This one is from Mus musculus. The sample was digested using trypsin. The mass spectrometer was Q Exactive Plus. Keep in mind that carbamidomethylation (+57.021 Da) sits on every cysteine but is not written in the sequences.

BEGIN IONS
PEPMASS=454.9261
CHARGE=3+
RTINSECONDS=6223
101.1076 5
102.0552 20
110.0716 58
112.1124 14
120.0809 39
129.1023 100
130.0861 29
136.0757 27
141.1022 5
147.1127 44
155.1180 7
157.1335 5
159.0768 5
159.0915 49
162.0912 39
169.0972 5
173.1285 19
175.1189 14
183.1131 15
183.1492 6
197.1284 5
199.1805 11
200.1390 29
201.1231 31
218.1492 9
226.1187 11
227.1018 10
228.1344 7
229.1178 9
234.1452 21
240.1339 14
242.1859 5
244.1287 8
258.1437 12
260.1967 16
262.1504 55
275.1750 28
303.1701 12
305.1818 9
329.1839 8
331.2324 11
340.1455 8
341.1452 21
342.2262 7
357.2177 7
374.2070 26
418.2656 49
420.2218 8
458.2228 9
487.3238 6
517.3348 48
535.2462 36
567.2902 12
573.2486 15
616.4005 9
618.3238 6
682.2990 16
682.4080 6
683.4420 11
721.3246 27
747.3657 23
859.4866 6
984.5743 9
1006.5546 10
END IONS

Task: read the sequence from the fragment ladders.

For the precursor at m/z 454.9261 in charge state 3+, the neutral mass is 1361.756 Da.

y series | from C-terminus | start H2O + H+ (19.018):
y1 147.1127: +128.0949 = K
y2 260.1967: +113.0840 = L/I
y3 331.2324: +71.0357 = A
y4 418.2656: +87.0332 = S
y5 517.3348: +99.0692 = V
y6 616.4005: +99.0657 = V
y8 859.4866: +243.0861 = a mass that would fit D + Q, or E + N, or G + W
y9 1006.5546: +147.0680 = F
Final y -> MH+: 356.21 = an unread stretch

For the b series, read from the N-terminus and start from a proton (1.007):
b2 229.1178: +228.1105 = a mass that would fit D + L/I, or E + V, or M + P
b(n) 618.3238: +389.2060 = an unread stretch
b(n) 747.3657: +129.0419 = E

b 229.1178 plus y 1006.5546 differs from the neutral mass plus two protons by 128.10 = K
b 618.3238 plus y 859.4866 differs from the neutral mass plus two protons by 114.04 = N

The steps fix [228.1105]KFNEVVSALK, where a mass stands for residues that they leave open. Read L as L or I.

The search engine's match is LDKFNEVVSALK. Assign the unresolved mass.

LD accounts for the 228.1105 gap (calc. 228.111).
The whole peptide comes to 1361.755 Da, against 1361.756 measured.

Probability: 0.99
Assigned peaks: 147.1127 = y1, 260.1967 = y2, 331.2324 = y3, 418.2656 = y4, 517.3348 = y5, 616.4005 = y6, 859.4866 = y8, 1006.5546 = y9, 229.1178 = b2, 618.3238 = b5, 747.3657 = b6, 129.1023 = y1-H2O, 130.0861 = y1-NH3, 242.1859 = y2-H2O, 244.1287 = b4-NH3^2+, 201.1231 = a2, 240.1339 = int. VSA-H2O, 258.1437 = int. VSA, 101.1076 = imm. K, 102.0552 = imm. E, 120.0809 = imm. F